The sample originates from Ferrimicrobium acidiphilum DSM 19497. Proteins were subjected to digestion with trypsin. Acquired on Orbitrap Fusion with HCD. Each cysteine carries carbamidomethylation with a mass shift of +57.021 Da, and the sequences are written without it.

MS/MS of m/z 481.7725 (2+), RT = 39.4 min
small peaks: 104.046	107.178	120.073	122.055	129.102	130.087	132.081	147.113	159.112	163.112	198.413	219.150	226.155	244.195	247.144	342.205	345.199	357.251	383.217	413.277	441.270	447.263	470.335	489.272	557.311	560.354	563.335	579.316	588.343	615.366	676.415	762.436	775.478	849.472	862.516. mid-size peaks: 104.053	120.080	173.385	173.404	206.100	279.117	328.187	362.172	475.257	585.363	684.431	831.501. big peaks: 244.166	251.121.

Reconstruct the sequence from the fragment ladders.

Converting the precursor at m/z 481.7725 (2+) to neutral mass gives 961.530 Da.

Starting from water plus a proton (19.018), the y series reads from the C-terminus:
y1 147.113: +128.095 = K
y2 244.166: +97.053 = P
y3 357.251: +113.085 = L/I
y4 470.335: +113.084 = L/I
y5 585.363: +115.028 = D
y6 684.431: +99.068 = V
y7 831.501: +147.070 = F
Final y -> MH+: 131.04 = M

The sequence assigned to this spectrum is MFVDLIPK, and its computed mass is 961.531 Da. These steps cannot tell L from I.

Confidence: firm, 99%
Fragment matches: 147.113 y1; 244.166 y2; 357.251 y3; 470.335 y4; 585.363 y5; 684.431 y6; 831.501 y7; 279.117 b2; 129.102 y1-18; 130.087 y1-17; 226.155 y2-18; 251.121 a2; 219.150 int FV-28; 247.144 int FV; 328.187 int VDL; 342.205 int DLI; 362.172 int FVD; 441.270 int VDLI; 475.257 int FVDL; 104.053 imm M; 120.080 imm F